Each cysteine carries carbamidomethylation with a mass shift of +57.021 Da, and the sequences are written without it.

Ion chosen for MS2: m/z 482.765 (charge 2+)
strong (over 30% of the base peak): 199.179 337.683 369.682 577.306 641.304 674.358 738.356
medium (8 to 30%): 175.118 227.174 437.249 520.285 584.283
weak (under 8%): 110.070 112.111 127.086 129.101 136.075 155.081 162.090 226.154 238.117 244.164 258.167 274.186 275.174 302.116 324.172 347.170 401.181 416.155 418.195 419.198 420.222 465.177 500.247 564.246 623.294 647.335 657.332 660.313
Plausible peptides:
1. LLPGM[+15.9949]YVR	99%
Modified residues: oxidation on M5
Formula: C44H73N11O11S
Theoretical neutral mass: 963.5212 Da
Backbone bonds with an ion: 6 of 7
From protein: Efflux transporter, RND family, MFP subunit (Fjoh_4463, A5FBF0)
Position in protein: 105-112
Precursor neutral mass: 963.515 Da
Order not shown by the fragments: none
Peak identities: 127.086 = internal PG-CO, 136.075 = immonium Y, 155.081 = internal PG, 175.118 = y1, 199.179 = a2, 227.174 = b2, 274.186 = y2, 302.116 = internal PGM[+15.9949], 337.683 = y6-CH4SO 2+, 369.682 = y6 2+, 420.222 = y3-NH3, 437.249 = y3, 465.177 = internal PGM[+15.9949]Y, 520.285 = y4-CH4SO, 564.246 = internal PGM[+15.9949]YV, 577.306 = y5-CH4SO, 584.283 = y4, 641.304 = y5, 674.358 = y6-CH4SO, 738.356 = y6

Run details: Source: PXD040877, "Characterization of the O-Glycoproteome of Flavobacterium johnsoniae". This sample is of Flavobacterium johnsoniae UW101 origin. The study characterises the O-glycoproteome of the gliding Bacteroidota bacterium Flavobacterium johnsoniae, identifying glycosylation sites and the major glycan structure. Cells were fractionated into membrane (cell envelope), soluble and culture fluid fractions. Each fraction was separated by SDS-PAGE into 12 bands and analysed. Conditions of this sample: strain: UW101; material: soluble fraction; extract: SDS-PAGE gel bands, trypsin digest. The proteins had been digested by trypsin. Instrument = Orbitrap Fusion Lumos.